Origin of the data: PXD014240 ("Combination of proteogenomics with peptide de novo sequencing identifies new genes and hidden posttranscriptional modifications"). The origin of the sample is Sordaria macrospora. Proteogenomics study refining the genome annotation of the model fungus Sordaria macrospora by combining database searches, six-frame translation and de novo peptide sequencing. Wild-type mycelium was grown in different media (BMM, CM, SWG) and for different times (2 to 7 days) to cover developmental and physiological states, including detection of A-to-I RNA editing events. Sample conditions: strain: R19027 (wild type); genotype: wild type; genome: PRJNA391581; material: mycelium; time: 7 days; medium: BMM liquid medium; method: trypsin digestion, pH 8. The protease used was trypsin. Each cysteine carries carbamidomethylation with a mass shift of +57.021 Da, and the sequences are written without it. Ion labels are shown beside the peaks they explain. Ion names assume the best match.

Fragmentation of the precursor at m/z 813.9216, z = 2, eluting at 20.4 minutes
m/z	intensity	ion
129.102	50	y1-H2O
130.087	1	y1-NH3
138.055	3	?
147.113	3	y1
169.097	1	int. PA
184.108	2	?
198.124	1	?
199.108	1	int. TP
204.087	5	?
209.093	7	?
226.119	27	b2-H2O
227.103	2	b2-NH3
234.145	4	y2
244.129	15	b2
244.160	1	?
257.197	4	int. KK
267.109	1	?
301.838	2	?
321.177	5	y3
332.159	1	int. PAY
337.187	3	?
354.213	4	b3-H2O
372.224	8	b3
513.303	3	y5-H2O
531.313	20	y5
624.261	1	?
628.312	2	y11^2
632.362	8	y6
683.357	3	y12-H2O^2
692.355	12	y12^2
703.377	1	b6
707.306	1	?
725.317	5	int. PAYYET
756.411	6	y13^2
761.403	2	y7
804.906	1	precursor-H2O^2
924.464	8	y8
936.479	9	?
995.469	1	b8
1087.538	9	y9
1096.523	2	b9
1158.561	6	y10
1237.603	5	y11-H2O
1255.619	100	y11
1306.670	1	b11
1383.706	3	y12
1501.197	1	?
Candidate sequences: {"DKKPAYYETPLSSK": "99%"}
Modified residues: none
Elemental formula: C74H115N17O24
Calculated mass: 1625.8301 Da
Mass error: -0.9 ppm
Matched intensity: 89%
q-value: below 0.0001
Observed mass: 1625.829 Da